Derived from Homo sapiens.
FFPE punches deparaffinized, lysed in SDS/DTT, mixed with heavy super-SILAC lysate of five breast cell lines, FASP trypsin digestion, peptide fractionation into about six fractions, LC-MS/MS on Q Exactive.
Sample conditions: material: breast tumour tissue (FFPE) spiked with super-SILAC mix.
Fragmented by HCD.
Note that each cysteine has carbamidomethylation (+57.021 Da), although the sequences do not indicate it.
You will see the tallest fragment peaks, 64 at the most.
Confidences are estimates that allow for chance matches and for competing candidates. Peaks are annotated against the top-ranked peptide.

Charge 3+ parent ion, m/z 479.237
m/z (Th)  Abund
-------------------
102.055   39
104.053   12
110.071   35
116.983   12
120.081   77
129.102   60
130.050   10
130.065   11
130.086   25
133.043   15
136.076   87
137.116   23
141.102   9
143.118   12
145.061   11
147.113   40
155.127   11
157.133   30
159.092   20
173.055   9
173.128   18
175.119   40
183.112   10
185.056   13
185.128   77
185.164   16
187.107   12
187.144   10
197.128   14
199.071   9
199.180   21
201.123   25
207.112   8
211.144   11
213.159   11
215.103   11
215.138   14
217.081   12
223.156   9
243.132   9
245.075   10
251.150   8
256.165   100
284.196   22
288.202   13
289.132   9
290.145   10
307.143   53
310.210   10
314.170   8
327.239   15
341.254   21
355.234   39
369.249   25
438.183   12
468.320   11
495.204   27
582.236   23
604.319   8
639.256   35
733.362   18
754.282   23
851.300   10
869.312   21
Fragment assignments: 147.113 [y1] | 307.143 [y2] | 438.183 [y3] | 495.204 [y4] | 582.236 [y5] | 639.256 [y6] | 754.282 [y7] | 869.312 [y8] | 185.128 [b2] | 256.165 [b3] | 369.249 [b4] | 468.320 [b5] | 129.102 [y1-H2O] | 130.086 [y1-NH3] | 289.132 [y2-H2O] | 851.300 [y8-H2O] | 157.133 [a2] | 341.254 [a4] | 284.196 [internal ALV] | 314.170 [internal VVD] | 355.234 [internal AALV] | 104.053 [M immonium] | 133.043 [C(cam) immonium]
Top candidate: IAALVVDN(+0.98)GSGMCK [very high]
Calculated mass: 1434.6847 Da; Share of listed intensity explained: 49%; Cleavages seen: 12 of 13; From protein: Actin, cytoplasmic 1 (ACTB, P60709); Precursor neutral mass: 1434.689 Da